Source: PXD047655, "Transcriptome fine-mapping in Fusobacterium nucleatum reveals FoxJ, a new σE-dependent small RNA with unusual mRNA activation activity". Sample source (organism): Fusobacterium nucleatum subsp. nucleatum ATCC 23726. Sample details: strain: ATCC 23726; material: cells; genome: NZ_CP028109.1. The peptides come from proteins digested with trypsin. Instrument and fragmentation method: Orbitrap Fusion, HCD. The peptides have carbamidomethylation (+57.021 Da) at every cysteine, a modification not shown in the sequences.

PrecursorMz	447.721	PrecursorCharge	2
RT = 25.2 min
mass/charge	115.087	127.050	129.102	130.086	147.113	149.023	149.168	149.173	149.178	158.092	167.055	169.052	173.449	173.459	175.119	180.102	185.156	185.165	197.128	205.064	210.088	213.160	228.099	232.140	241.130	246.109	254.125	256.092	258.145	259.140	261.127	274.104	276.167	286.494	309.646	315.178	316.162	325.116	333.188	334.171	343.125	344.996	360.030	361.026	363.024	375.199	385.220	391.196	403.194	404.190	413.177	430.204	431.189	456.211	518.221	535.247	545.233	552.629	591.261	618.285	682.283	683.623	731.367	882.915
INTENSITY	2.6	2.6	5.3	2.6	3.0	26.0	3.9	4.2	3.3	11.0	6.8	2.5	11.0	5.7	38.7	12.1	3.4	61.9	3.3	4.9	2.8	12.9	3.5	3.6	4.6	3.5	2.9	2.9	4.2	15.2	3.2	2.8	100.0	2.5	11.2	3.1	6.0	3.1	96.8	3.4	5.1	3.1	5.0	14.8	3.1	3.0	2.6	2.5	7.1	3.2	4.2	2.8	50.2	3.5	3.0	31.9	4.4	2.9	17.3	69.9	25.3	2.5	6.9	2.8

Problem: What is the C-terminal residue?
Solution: R, that is, arginine.

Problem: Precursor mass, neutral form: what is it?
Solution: 893.427 Da, found by subtracting 1.00728 from the m/z and multiplying the difference by 2.

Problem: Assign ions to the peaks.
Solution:
175.119 → y1
276.167 → y2
391.196 → y3
535.247 → y5
682.283 → y6
213.160 → b2
158.092 → y1-17
259.140 → y2-17
518.221 → y5-17
618.285 → y6-64
731.367 → y7-64
185.165 → a2

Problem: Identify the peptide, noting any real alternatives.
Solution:
1. VIM(ox)GSDTR, 0.99

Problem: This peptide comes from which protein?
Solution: Phosphoglucosamine mutase (glmM, Q8R6A7), residues 46 to 53.

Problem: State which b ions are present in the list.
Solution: b2.